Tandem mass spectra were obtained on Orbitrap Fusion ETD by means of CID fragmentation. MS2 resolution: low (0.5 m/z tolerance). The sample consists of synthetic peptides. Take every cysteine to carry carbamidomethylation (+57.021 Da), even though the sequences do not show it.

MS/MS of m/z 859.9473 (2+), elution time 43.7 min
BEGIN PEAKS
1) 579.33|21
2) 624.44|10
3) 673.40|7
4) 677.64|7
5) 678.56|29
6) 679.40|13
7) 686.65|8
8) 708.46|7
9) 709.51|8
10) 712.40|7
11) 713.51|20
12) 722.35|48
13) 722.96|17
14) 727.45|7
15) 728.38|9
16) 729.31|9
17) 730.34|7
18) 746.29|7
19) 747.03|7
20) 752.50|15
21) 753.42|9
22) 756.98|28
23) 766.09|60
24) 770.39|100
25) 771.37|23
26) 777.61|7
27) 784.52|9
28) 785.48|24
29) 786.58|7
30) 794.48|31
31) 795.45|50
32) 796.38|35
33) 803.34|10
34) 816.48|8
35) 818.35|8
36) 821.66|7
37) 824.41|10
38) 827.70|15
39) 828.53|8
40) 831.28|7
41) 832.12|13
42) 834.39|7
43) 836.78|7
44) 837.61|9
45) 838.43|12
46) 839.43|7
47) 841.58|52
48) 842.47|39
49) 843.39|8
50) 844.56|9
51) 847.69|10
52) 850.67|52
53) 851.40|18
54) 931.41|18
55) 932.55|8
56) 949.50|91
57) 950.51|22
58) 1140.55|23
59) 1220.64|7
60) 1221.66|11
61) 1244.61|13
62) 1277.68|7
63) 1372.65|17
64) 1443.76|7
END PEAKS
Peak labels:
579.33 → b(6)
673.40 → y(7)
722.35 → b(14)²⁺
752.50 → y(14)²⁺
766.09 → b(15)²⁺
770.39 → y(8)
771.37 → y(8) isotope
794.48 → b(16)²⁺
834.39 → a(8)
850.67 → precursor-H2O²⁺
931.41 → b(9)-H2O
932.55 → b(9)-H2O isotope
949.50 → b(9)
950.51 → b(9) isotope
1140.55 → y(11)
1244.61 → b(12)
1277.68 → y(12)
1372.65 → b(13)
1443.76 → b(14)
Top hit: GASLLHPWSPPTQASGL - 0.99
Chemical formula: C78H119N21O23
Calculated mass: 1717.8788 Da
Mass error: +0.7 ppm
Share of listed intensity explained: 48%
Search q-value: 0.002
Stretches of unproven order: G1-S3, P7-S9, P11-T12